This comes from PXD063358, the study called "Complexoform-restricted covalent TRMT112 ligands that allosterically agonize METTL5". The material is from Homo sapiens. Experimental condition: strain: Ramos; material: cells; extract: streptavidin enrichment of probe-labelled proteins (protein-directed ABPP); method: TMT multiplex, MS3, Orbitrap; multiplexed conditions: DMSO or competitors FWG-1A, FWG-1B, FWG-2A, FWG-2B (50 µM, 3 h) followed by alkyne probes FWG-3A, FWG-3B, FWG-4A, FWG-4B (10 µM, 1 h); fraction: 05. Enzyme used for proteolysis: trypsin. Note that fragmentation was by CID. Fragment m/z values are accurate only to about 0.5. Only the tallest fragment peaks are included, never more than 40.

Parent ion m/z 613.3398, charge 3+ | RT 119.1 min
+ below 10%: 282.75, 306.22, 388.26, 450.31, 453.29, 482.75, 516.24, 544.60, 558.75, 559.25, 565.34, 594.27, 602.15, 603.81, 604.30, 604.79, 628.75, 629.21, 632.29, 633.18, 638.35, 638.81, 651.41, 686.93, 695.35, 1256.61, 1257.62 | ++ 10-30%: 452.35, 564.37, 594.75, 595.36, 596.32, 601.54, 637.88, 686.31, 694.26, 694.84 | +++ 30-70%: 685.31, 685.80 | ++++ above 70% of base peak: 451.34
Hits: {"STDQTVLEELASIK[+304.2071]": 0.90}
Molecular formula: C73[13C]7H137N17[15N]2O29
Theoretical neutral mass: 1837.0005 Da
Error: -1.6 ppm
Share of listed intensity explained: 61%
Cleavages seen: 6 of 13
Order taken from the database: S1-V6, L7-E8, E9-L10
Fragment annotation: 282.75 (y2^2+), 451.34 (y1), 452.35 (y1 iso1), 482.75 (y6^2+), 516.24 (b5-NH3), 558.75 (b10^2+), 564.37 (y2), 565.34 (y2 iso1), 594.27 (b11^2+), 603.81 (y8^2+), 628.75 (b12-H2O^2+), 632.29 (b6), 633.18 (b6 iso1), 637.88 (b12^2+), 651.41 (y3), 685.80 (b13-H2O^2+), 694.26 (b13^2+), 1256.61 (b12-H2O), 1257.62 (b12-NH3)